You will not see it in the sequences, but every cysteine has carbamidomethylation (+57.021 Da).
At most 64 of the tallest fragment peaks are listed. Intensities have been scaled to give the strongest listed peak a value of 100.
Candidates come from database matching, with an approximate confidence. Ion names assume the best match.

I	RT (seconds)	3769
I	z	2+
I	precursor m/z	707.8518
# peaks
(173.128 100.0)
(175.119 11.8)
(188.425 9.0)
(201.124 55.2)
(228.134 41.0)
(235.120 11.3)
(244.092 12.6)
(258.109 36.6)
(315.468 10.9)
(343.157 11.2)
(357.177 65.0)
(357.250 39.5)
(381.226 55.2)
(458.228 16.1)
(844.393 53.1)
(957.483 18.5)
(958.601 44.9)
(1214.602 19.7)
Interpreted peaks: a2 173.13 | internal VAGE 357.18 | b2 201.12 | y3 381.23 | y8 844.39 | internal VAG 228.13 | internal AGE 258.11 | y12 1214.60 | y9 957.48 | b5 458.23 | internal PH 235.12
Proposed peptides:
1. TVAGEIGSSTMPHK | 90%
Modified residues: none
Calculated mass: 1413.6922 Da
Mass error: -2.2 ppm
Cleavages seen: 4 of 13
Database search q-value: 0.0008
Protein: Adenylosuccinate lyase (purB, Q9I0K9)
Residues whose order the peaks leave open: T1-V2, A3-E5, G7-M11, P12-K14

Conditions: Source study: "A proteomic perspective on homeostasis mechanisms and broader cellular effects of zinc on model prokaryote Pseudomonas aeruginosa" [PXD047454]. Source species: Pseudomonas aeruginosa PAO1. Recorded for this sample: material: cells; medium: M9 minimal medium; time: 16 h (mid-log phase). Cleavage enzyme: trypsin. The data come from Q Exactive.